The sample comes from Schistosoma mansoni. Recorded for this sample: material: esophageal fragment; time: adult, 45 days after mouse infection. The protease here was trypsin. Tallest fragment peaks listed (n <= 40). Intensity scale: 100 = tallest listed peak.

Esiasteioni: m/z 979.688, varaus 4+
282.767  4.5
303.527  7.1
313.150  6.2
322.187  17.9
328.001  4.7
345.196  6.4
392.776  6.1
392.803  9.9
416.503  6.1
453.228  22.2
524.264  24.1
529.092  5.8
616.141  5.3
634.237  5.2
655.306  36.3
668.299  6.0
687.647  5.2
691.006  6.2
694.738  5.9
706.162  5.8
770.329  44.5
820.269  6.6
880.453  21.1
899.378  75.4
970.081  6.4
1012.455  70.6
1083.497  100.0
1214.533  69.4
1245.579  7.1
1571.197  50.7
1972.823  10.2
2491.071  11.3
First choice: MGAISQTNC[Carbamidomethyl]NFAGSHVGVSIGEDGPSQMALEDMAMFR
Match probability: 0.90
Mods: carbamidomethylation on C9
Cleavages seen: 9 of 36
Residues the ladder does not order: M1-Q27, F36-R37
Labelled peaks: y2 +FR at 322.187, y3 +M at 453.228, y4 +A at 524.264, y5 +M at 655.306, y6 +D at 770.329, y7 +E at 899.378, y8 +L at 1012.455, y9 +A at 1083.497, y10 +M at 1214.533, int PSQ at 313.150